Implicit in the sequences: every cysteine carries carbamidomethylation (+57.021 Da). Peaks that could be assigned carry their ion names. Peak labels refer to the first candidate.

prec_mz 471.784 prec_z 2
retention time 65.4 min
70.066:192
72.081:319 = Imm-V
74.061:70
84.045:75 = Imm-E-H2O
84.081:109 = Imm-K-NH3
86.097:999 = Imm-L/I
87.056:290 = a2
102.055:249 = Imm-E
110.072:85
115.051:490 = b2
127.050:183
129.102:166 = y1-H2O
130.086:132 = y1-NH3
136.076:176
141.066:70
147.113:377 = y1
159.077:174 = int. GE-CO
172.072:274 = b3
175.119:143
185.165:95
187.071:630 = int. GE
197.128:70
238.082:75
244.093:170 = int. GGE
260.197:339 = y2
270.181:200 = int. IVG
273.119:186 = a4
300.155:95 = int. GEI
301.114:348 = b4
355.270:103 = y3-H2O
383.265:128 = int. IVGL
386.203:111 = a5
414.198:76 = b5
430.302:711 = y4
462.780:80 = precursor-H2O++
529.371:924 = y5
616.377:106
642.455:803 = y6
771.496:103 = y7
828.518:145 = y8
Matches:
1. GGGEIVGLLK [firm]
Mods: none; Molecular formula: C42H75N11O13; Calculated monoisotopic mass: 941.5546 Da; Intensity explained: 87%; Bond coverage: 7 of 9; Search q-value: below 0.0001; Order taken from the database: G7-L8

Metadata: Material from Methylocystis hydrogenophila was analysed. The sample was digested using trypsin. The measurements were made on Q Exactive.